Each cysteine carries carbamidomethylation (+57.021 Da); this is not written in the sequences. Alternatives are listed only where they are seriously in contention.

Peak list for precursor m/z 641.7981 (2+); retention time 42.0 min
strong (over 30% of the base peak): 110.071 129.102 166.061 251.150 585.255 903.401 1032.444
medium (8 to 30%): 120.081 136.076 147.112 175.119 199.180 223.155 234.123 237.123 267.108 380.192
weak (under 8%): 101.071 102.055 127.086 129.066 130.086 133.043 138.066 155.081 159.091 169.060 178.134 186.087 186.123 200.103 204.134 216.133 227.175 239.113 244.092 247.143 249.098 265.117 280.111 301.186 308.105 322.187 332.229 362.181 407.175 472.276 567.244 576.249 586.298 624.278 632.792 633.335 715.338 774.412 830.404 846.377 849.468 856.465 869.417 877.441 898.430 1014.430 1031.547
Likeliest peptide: LHEGMEYTFR
Estimated probability: 99%
Mods: none | Calculated mass: 1281.5812 Da | Share of listed intensity explained: 63% | Neutral mass: 1281.582 Da | Order taken from the database: Y7-T8
Identified fragments: y1 at 175.119 | y2 at 322.187 | y4 at 586.298 | y5 at 715.338 | y6 at 846.377 | y7 at 903.401 | y8 at 1032.444 | y9++ at 585.255 | b2 at 251.150 | b3 at 380.192 | y8-H2O at 1014.430 | y9-H2O++ at 576.249 | b3-H2O at 362.181 | a2 at 223.155 | prec-H2O++ at 632.792 | internal-YT-CO at 237.123 | internal-HE-CO at 239.113 | internal-HE-H2O at 249.098 | internal-YT at 265.117 | internal-HE at 267.108 | Imm-E at 102.055 | Imm-H at 110.071 | Imm-F at 120.081 | Imm-Y at 136.076

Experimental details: Taxon: Homo sapiens. Conditions of this sample: method: strong cation exchange fractionation; extract: strong cation exchange peptide fraction; fraction: SCX fraction X. Proteins were subjected to digestion with trypsin. Precursor fragmentation: HCD.